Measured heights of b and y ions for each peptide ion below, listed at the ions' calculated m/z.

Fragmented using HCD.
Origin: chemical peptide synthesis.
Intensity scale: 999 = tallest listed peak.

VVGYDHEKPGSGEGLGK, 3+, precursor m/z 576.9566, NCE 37
147.113	519	y1
159.113	235	y3^2+
199.144	247	b2
204.134	515	y2
256.166	112	b3
317.218	89	y3
374.240	257	y4
401.209	122	y9^2+
560.304	120	y6
598.307	351	y12^2+
647.336	136	y7
655.820	142	y13^2+
678.315	48	b13^2+
704.357	147	y8
765.863	619	y15^2+
801.410	999	y9
815.397	196	y16^2+
929.505	273	y10
1058.548	166	y11

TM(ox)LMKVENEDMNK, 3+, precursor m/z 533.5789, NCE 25
147.113	52	y1
249.090	218	b2
261.156	34	y2
360.693	9	b6^2+
362.174	63	b3
375.658	9	y6^2+
392.196	62	y3
425.214	37	b7^2+
440.179	7	y7^2+
482.236	8	b8^2+
489.713	8	y8^2+
493.215	25	b4
507.223	75	y4
546.757	10	b9^2+
553.761	151	y9^2+
604.270	63	b10^2+
619.281	264	y10^2+
621.310	9	b5
636.266	54	y5
675.823	999	y11^2+
720.378	20	b6
749.341	169	y12^2+
750.309	97	y6
849.421	17	b7
879.351	67	y7
978.420	68	y8
1106.515	36	y9
1207.533	9	b10

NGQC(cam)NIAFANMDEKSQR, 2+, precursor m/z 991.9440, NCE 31
172.072	53	b2
175.119	117	y1
300.130	260	b3
303.178	46	y2
390.210	188	y3
460.161	109	b4
518.305	134	y4
574.204	95	b5
647.347	267	y5
687.288	128	b6
758.325	47	b7
762.367	139	y13^2+
762.374	139	y6
842.383	77	y14^2+
893.415	117	y7
934.923	38	y16^2+
1007.457	288	y8
1078.495	521	y9
1225.563	635	y10
1296.600	999	y11
1409.684	156	y12
1523.727	145	y13
1683.758	113	y14